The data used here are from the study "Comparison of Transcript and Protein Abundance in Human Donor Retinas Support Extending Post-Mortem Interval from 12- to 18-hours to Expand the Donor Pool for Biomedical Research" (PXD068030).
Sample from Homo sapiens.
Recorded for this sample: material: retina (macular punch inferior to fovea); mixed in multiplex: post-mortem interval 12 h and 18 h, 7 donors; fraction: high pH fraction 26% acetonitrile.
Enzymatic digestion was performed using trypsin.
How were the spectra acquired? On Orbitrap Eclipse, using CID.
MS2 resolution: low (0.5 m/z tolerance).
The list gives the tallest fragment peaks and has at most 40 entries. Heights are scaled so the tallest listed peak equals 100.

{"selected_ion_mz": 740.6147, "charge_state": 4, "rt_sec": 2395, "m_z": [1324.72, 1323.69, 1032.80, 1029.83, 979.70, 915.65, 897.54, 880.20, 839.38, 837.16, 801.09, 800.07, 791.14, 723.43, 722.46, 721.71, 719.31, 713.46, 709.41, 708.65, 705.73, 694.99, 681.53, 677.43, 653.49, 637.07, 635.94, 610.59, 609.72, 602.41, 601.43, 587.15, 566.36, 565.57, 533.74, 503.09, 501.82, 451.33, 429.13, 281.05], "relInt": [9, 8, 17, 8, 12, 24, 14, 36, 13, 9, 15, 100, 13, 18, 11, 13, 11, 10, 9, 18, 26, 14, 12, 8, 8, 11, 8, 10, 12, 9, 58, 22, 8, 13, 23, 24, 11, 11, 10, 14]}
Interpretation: (tmtpro)-ENC(cam)MYQAC(cam)PTQDC(cam)NK(tmtpro)K(tmtpro), 99%
Modifications: a TMTpro tag on the N-terminus, carbamidomethylation on C3, carbamidomethylation on C8, carbamidomethylation on C13, a TMTpro tag on K15 and a TMTpro tag on K16; Elemental formula: C104[13C]21H202N28[15N]6O39S4; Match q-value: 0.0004; Protein match: Replication protein A 70 kDa DNA-binding subunit (RPA1, P27694); Position in protein: 474-489; Protein's organism: Homo sapiens
Annotation:
* 451.33 = y1
* 637.07 = y5++
* 800.07 = y8++
* 533.74 = y8+++
* 880.20 = y9++
* 587.15 = y9+++
* 915.65 = y10++
* 653.49 = y11+++
* 839.38 = b4
* 601.43 = b7++
* 681.53 = b8++
* 791.14 = y8-H2O++
* 1029.83 = b14-H2O++
* 979.70 = y11++ or y3-H2O